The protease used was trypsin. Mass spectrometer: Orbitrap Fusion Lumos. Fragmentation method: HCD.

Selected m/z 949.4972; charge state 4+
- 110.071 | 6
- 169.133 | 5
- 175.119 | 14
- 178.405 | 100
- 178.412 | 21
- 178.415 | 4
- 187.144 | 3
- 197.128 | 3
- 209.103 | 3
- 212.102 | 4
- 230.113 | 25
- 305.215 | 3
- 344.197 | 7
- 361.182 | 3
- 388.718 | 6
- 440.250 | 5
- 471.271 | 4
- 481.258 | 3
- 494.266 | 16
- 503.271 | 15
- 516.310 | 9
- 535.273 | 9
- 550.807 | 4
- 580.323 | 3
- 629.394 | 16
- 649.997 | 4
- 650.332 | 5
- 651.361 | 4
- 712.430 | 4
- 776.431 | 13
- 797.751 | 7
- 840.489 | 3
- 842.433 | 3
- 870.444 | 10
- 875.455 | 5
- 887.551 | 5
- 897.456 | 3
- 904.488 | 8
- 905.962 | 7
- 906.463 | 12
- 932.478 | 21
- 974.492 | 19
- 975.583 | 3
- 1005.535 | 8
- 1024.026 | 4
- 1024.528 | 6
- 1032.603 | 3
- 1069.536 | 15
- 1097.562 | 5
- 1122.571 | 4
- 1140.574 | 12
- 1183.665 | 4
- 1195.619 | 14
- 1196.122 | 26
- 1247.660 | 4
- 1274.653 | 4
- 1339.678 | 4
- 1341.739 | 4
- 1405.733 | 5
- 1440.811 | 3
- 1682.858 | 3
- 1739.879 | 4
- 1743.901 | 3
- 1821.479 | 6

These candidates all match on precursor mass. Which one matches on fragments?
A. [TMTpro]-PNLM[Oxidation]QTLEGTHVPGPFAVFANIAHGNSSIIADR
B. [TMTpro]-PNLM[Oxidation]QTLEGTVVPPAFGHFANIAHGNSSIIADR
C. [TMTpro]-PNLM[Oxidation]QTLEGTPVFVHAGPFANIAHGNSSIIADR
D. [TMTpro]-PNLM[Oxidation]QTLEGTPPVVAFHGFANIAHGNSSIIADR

C fits best. Totals of matched b and y ions: 16 for A, 16 for B, 24 for C and 16 for D.

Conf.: 99%
Fragment assignments:
175.12,y1+
361.18,y3+
875.46,y8+
932.48,y9+
1069.54,y10+
535.27,y10++
1140.57,y11+
1682.86,y16+
1739.88,y17+
870.44,y17++
905.96,y18++
974.49,y19++
650.00,y19+++
1024.03,y20++
1097.56,y21++
1195.62,y23++
1274.65,y25++
516.31,b2+
629.39,b3+
776.43,b4+
904.49,b5+
1005.54,b6+
1247.66,b8+
1405.73,b10+
1122.57,y11-H2O+
897.46,y18-NH3++
712.43,b4-CH4SO+
840.49,b5-CH4SO+
1183.67,b8-CH4SO+
1341.74,b10-CH4SO+
169.13,int PV-CO
197.13,int PV
209.10,int HA
212.10,int QT-H2O
230.11,int QT
344.20,int PVF
580.32,int PVFVH
651.36,int PVFVHA
110.07,imm. H
305.22,intact tag
650.33,y19+++ iso1
906.46,y18++ iso1
1024.53,y20++ iso1
1196.12,y23++ iso1